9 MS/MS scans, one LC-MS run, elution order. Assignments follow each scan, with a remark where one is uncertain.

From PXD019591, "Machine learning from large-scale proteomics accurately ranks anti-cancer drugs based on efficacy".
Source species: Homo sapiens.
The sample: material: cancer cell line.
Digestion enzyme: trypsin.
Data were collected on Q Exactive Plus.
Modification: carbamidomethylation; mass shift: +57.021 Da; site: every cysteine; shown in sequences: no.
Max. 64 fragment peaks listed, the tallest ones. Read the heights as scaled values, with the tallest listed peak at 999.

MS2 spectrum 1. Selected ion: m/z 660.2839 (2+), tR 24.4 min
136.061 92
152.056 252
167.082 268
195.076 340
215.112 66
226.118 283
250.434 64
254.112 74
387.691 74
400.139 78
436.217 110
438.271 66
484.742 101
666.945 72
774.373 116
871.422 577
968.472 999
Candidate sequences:
  SS[+79.9663]PPPPPSGSSSR (70%)
  S[+79.9663]SPPPPPSGSSSR (20%)
Protein match: Zinc finger protein 318 (ZNF318, Q5VUA4)
Position in protein: 39-51
Assignments under the best match: 254.112 [b3-H3PO4]; 387.691 [y8++]; 436.217 [y4]; 484.742 [y10++]; 774.373 [y8]; 871.422 [y9]; 968.472 [y10]

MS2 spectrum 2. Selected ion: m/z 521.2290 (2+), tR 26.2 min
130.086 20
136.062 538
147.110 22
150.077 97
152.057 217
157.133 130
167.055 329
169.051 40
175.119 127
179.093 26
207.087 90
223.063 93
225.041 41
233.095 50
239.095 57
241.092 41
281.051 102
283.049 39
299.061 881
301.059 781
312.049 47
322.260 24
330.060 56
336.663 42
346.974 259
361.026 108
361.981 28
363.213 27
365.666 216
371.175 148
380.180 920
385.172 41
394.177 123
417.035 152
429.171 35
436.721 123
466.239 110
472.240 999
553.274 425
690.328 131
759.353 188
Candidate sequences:
  AIS[+79.9663]HSGSFR (99%)
Formula: C41H65N14O16P
Precursor mass error: -0.6 ppm
Intensity explained: 41%
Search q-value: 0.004
Protein match: Neuron navigator 3 (NAV3, Q8IVL0)
Position in protein: 1530-1538
Stretches of unproven order: A1-I2, G6-F8
Assignments: 157.133 [a2]; 175.119 [y1]; 336.663 [y6-H2O++]; 380.180 [y7-H3PO4++]; 429.171 [y7++]; 436.721 [y8-H3PO4++]; 466.239 [y4]; 472.240 [prec-H3PO4++]; 553.274 [y5]; 690.328 [y6]; 759.353 [y7-H3PO4]

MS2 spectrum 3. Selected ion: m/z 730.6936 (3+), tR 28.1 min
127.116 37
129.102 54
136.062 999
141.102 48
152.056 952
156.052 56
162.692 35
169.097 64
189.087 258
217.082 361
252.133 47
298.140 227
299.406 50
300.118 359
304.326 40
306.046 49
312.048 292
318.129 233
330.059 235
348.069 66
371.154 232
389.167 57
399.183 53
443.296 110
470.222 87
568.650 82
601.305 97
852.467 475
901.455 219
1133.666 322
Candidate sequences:
  SETAPAETATPAPVEKS[+79.9663]PAKK (85%)
Formula: C91H153N24O36P
Precursor mass error: -1.2 ppm
Intensity explained: 50%
Protein match: Histone H1.5 (H1-5, P16401)
Position in protein: 2-22
Stretches of unproven order: S1-E2, P5-S17, P18-K21
Assignments: 129.102 [y1-H2O]; 141.102 [int AP-CO]; 169.097 [int AP]; 189.087 [a2]; 217.082 [b2]; 298.140 [int PAE]; 300.118 [b3-H2O]; 318.129 [b3]; 371.154 [b4-H2O]; 389.167 [b4]; 443.296 [y4]; 470.222 [int PAETA]; 852.467 [y17-H3PO4++]; 901.455 [y17++]; 1133.666 [y11-H3PO4]

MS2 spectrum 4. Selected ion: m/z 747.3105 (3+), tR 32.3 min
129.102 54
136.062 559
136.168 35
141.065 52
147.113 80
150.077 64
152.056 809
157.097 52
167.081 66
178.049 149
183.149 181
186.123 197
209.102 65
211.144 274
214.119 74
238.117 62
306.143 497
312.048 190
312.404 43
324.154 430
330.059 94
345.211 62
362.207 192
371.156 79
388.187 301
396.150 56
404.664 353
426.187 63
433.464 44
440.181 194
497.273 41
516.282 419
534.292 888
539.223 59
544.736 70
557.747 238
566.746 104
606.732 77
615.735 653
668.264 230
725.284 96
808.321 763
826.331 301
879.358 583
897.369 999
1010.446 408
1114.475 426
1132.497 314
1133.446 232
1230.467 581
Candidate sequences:
  AHSENEGTALPSADSCTS[+79.9663]PTK (55%)
  AHSENEGTALPSADS[+79.9663]CTSPTK (20%)
  AHSENEGTALPSADSCT[+79.9663]SPTK (10%)
Protein match: Neuron navigator 3 (NAV3, Q8IVL0)
Position in protein: 637-657
Assignments under the best match: 129.102 [y1-H2O]; 147.113 [y1]; 183.149 [int LP-CO]; 209.102 [b2]; 211.144 [int LP]; 345.211 [y3]; 371.156 [int PSAD]; 404.664 [b8-H2O++]; 440.181 [b9-H2O++]; 539.223 [b5]; 566.746 [y11-H3PO4++]; 606.732 [y11-H2O++]; 615.735 [y11++]; 668.264 [b6]; 725.284 [b7]; 808.321 [b8-H2O]; 826.331 [b8]; 879.358 [b9-H2O]; 897.369 [b9]; 1010.446 [b10]; 1132.497 [y11-H3PO4]; 1230.467 [y11]

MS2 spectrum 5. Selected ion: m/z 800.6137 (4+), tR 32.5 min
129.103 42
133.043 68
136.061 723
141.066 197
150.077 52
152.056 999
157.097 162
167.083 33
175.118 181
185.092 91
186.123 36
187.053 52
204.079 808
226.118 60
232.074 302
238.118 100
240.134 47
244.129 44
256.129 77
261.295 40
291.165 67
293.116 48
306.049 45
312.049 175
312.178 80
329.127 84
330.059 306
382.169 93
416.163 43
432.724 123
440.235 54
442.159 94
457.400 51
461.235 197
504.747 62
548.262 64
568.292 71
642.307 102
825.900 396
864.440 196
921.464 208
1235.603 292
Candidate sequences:
  CAPSAGS[+79.9663]PAAAVGRESPGAAATSSSGPQAQQHR (60%)
  CAPSAGSPAAAVGRES[+79.9663]PGAAATSSSGPQAQQHR (25%)
Protein match: 7SK snRNA methylphosphate capping enzyme (MEPCE, Q7L2J0)
Position in protein: 54-86
Assignments under the best match: 129.103 [int VG-CO]; 133.043 [a1]; 157.097 [int VG]; 167.083 [int PS-H2O]; 175.118 [y1]; 185.092 [int PS]; 204.079 [a2]; 226.118 [int PQ]; 232.074 [b2]; 238.118 [int APS-H2O]; 240.134 [int PAA]; 244.129 [int AAT]; 256.129 [int APS]; 312.178 [y2]; 329.127 [b3]; 416.163 [b4]; 432.724 [y7++]; 440.235 [y3]; 461.235 [y8++]; 504.747 [y9++]; 548.262 [y10++]; 568.292 [y4]; 642.307 [y12++]; 825.900 [y17++]; 864.440 [y7]; 921.464 [y8]; 1235.603 [b14-H3PO4]

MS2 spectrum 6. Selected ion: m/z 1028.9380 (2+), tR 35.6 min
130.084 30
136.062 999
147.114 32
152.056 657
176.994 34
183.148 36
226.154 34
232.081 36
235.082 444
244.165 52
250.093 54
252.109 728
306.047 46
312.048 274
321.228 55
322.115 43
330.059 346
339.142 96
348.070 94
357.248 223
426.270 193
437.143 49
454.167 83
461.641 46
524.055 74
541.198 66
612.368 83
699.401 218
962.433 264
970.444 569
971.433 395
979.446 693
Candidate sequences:
  NHSDSSTSESEVSSVS[+79.9663]PLK (90%)
  NHSDSSTSESEVSS[+79.9663]VSPLK (5%)
Formula: C79H130N23O39P
Precursor mass error: -0.9 ppm
Intensity explained: 32%
Protein match: Serine/threonine-protein phosphatase 4 regulatory subunit 2 (PPP4R2, Q9NY27)
Position in protein: 211-229
Stretches of unproven order: N1-H2, S6-S16, P17-L18
Assignments under the best match: 130.084 [y1-NH3]; 147.114 [y1]; 235.082 [b2-NH3]; 252.109 [b2]; 322.115 [b3-NH3]; 339.142 [b3]; 357.248 [y3]; 426.270 [y4-H3PO4]; 437.143 [b4-NH3]; 454.167 [b4]; 541.198 [b5]; 612.368 [y6-H3PO4]; 699.401 [y7-H3PO4]

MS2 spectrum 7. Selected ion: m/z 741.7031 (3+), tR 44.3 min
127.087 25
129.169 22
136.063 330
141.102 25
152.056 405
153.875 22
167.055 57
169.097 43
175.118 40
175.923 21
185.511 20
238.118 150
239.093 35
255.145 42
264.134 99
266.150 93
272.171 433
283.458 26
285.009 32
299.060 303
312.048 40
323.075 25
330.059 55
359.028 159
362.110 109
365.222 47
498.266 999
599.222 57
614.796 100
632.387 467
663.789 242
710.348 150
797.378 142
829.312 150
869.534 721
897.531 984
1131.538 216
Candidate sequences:
  RPPPLAPPAPPS[+79.9663]PASPDPEPR (85%)
Formula: C97H152N27O31P
Precursor mass error: -0.5 ppm
Intensity explained: 70%
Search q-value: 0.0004
Protein match: Undifferentiated embryonic cell transcription factor 1 (UTF1, Q5T230)
Position in protein: 7-27
Stretches of unproven order: R1-A6, P8-A9, P10-A14, P16-D17, P18-E19
Assignments: 141.102 [int AP-CO]; 169.097 [int AP]; 175.118 [y1]; 255.145 [y2-NH3]; 266.150 [int APP]; 272.171 [y2]; 362.110 [int PPS[+79.9663]]; 365.222 [b7++]; 498.266 [y4]; 614.796 [y12-H3PO4++]; 632.387 [b6]; 663.789 [y12++]; 710.348 [y6]; 797.378 [y7]; 869.534 [a9]; 897.531 [b9]; 1131.538 [y11-H3PO4]

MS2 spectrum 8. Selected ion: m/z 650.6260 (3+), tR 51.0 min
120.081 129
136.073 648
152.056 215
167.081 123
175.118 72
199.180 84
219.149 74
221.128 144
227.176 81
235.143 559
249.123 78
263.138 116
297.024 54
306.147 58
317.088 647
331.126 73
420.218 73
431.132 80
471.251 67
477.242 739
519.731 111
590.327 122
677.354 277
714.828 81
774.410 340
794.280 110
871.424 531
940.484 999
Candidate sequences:
  VYTFTDNAPS[+79.9663]PSIGSASR (90%)
Formula: C81H125N22O32P
Precursor mass error: -0.3 ppm
Intensity explained: 67%
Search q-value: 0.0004
Protein match: Zinc finger protein 608 (ZNF608, Q9ULD9)
Position in protein: 886-903
Stretches of unproven order: V1-Y2, T3-A8, P9-S10, S15-S17
Assignments: 120.081 [imm(F)]; 136.073 [imm(Y)]; 175.118 [y1]; 221.128 [int TF-CO]; 235.143 [a2]; 249.123 [int TF]; 263.138 [b2]; 331.126 [int TDN]; 420.218 [y4]; 477.242 [y5]; 519.731 [y10++]; 590.327 [y6]; 677.354 [y7]; 774.410 [y8]; 940.484 [y10-H3PO4]

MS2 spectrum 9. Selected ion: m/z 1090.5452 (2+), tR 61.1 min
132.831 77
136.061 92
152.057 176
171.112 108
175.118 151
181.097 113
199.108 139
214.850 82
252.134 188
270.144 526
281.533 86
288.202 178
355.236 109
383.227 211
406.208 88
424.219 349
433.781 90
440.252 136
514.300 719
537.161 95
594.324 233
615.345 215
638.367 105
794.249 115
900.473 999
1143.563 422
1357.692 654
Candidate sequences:
  TAPTALGITLSSS[+79.9663]PTSTPELR (60%)
  TAPTALGITLSS[+79.9663]SPTSTPELR (15%)
  TAPTALGITLS[+79.9663]SSPTSTPELR (10%)
Protein match: Multiple PDZ domain protein (MPDZ, O75970)
Position in protein: 342-362
Assignments under the best match: 171.112 [int LG]; 175.118 [y1]; 181.097 [int PT-H2O]; 199.108 [int PT]; 252.134 [b3-H2O]; 270.144 [b3]; 288.202 [y2]; 383.227 [int PTAL]; 424.219 [b5-H2O]; 440.252 [int PTALG]; 514.300 [y4]; 594.324 [b7-H2O]; 615.345 [y5]; 900.473 [y8]; 1143.563 [y11-H3PO4]; 1357.692 [y13-H3PO4]